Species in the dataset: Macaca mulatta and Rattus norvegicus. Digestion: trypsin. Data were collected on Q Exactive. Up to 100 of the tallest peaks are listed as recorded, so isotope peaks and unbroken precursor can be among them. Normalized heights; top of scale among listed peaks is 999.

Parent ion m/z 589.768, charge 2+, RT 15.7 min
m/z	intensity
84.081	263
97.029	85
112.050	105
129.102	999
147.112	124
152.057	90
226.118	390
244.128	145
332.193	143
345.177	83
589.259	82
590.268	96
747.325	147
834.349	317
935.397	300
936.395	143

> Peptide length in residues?
It contains 11 residues.

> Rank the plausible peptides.
DKTSGENDGQK
ID confidence: 0.99

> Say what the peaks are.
{"147.112": "y1", "332.193": "y3", "747.325": "y7", "834.349": "y8", "935.397": "y9", "244.128": "b2", "345.177": "b3", "129.102": "y1-H2O", "226.118": "b2-H2O", "84.081": "Imm-K-NH3", "936.395": "y9 iso1"}